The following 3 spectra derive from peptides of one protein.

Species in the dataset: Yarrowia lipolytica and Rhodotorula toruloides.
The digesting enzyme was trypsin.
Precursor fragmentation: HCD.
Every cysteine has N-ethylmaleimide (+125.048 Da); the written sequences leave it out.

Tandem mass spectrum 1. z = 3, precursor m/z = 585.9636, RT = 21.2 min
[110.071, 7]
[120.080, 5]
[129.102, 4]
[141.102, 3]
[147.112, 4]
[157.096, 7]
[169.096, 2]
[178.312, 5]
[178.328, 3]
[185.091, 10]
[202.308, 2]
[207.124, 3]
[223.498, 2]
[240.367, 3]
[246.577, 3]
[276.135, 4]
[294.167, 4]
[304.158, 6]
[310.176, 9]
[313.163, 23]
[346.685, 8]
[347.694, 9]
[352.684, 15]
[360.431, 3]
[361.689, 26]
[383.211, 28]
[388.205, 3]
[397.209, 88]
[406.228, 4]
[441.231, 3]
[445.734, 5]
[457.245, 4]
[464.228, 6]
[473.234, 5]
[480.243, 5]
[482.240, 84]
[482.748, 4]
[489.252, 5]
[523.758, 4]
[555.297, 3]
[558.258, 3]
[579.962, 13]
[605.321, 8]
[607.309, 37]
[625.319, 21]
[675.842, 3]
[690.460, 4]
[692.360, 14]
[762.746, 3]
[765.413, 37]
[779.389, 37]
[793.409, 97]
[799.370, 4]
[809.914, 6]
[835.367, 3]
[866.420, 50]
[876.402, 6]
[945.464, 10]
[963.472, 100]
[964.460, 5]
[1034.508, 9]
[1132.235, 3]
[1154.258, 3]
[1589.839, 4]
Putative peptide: HRFPSPAPSSSAQSTAK
Match probability: 0.99
Peak annotations:
147.112	y1
406.228	y4
605.321	y6
692.360	y7
346.685	y7^2
779.389	y8
866.420	y9
963.472	y10
482.240	y10^2
1034.508	y11
809.914	y16^2
294.167	b2
441.231	b3
625.319	b5
313.163	b5^2
361.689	b6^2
793.409	b7
397.209	b7^2
445.734	b8^2
489.252	b9^2
129.102	y1-H2O
945.464	y10-H2O
473.234	y10-H2O^2
607.309	b5-H2O
304.158	b5-H2O^2
352.684	b6-H2O^2
388.205	b7-H2O^2
480.243	b9-H2O^2
523.758	b10-H2O^2
765.413	a7
579.962	prec-H2O^3
141.102	int. PA-CO
157.096	int. PS-CO
169.096	int. PA
185.091	int. PS
110.071	imm. H
120.080	imm. F

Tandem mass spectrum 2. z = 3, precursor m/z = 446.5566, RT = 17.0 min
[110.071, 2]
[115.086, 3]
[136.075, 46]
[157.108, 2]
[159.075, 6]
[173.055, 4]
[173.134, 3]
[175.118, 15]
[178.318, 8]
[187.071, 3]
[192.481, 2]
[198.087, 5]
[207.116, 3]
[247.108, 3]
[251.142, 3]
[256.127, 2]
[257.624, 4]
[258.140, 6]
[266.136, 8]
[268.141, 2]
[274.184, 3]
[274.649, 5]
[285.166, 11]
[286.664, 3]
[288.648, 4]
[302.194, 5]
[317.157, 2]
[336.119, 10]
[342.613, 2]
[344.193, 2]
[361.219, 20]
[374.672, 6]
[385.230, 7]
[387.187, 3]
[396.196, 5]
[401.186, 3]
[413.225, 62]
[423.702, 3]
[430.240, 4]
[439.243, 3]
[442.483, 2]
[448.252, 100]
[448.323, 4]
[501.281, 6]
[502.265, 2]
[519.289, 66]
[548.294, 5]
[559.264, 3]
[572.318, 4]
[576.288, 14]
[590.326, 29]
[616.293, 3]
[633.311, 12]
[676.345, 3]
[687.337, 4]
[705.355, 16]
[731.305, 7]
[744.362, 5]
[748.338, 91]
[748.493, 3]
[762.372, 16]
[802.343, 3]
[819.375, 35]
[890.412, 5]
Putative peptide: RQQYGDAASSVR
Match probability: 0.99
Peak annotations:
175.118	y1
274.184	y2
361.219	y3
448.252	y4
519.289	y5
590.326	y6
705.355	y7
762.372	y8
285.166	b2
413.225	b3
207.116	b3^2
576.288	b4
288.648	b4^2
633.311	b5
317.157	b5^2
748.338	b6
374.672	b6^2
819.375	b7
890.412	b8
157.108	y1-H2O
344.193	y3-NH3
430.240	y4-H2O
501.281	y5-H2O
502.265	y5-NH3
251.142	y5-H2O^2
572.318	y6-H2O
286.664	y6-H2O^2
687.337	y7-H2O
744.362	y8-H2O
268.141	b2-NH3
396.196	b3-NH3
559.264	b4-NH3
731.305	b6-NH3
802.343	b7-NH3
401.186	b7-H2O^2
385.230	a3
548.294	a4
159.075	int. AS
173.055	int. GD
187.071	int. DA
336.119	int. YGD
136.075	imm. Y

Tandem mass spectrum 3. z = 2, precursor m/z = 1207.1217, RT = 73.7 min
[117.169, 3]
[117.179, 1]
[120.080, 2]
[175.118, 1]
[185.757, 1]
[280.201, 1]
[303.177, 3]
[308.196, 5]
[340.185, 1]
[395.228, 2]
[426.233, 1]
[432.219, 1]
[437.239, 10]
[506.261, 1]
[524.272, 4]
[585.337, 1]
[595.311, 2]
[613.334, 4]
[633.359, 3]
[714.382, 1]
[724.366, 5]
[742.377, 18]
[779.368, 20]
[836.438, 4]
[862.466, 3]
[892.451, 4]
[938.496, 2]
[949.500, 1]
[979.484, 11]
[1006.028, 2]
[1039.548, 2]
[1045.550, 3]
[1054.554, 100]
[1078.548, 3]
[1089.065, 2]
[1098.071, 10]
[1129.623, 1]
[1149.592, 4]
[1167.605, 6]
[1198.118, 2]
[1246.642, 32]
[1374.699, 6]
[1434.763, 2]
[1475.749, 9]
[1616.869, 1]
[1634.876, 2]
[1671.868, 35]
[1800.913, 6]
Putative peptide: FASPPIEPVTQPAVSLPSYEQR
Match probability: 0.99
Peak annotations:
175.118	y1
303.177	y2
432.219	y3
779.368	y6
892.451	y7
979.484	y8
1078.548	y9
1149.592	y10
1246.642	y11
1374.699	y12
1475.749	y13
1671.868	y15
836.438	y15^2
1800.913	y16
1006.028	y18^2
1054.554	y19^2
1098.071	y20^2
613.334	b6
742.377	b7
938.496	b9
1039.548	b10
1167.605	b11
1434.763	b14
1634.876	b16
1045.550	y19-H2O^2
1089.065	y20-H2O^2
724.366	b7-H2O
1616.869	b16-H2O
585.337	a6
714.382	a7
1198.118	prec-H2O^2
308.196	int. PPI
340.185	int. PIE
395.228	int. SPPI
426.233	int. PVTQ
437.239	int. PPIE
633.359	int. PPIEPV
120.080	imm. F

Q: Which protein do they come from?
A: Uncharacterized protein (FGENESH: predicted gene_9.258, A0A0K3CPD6, Rhodotorula toruloides).

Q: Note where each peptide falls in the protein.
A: HRFPSPAPSSSAQSTAK (506-522), FASPPIEPVTQPAVSLPSYEQR (620-641), RQQYGDAASSVR (778-789).

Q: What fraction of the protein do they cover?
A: 51 of 931 residues, which is 5%.